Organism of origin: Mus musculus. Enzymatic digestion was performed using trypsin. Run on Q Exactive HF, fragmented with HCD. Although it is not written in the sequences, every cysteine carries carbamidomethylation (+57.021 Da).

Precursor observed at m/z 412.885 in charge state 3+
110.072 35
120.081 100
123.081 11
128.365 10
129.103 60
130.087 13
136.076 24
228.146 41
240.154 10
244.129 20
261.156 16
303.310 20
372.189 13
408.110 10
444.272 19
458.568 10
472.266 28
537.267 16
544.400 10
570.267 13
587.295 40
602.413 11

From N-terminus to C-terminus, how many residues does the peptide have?
Its length is 10 residues.

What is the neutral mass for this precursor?
Neutral mass: 1235.633 Da; formula: (m/z − 1.00728) × 3.

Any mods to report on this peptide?
No reportable modification.

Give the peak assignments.
imm. F	120.08
y1-H2O	129.10
y1-NH3	130.09
b2	228.15
y2-NH3	244.13
y2	261.16
y3-H2O	372.19
a4	444.27
b4	472.27
y4	537.27
b5-NH3	570.27
b5	587.30

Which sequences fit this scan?
  RAPFDLFENK 99%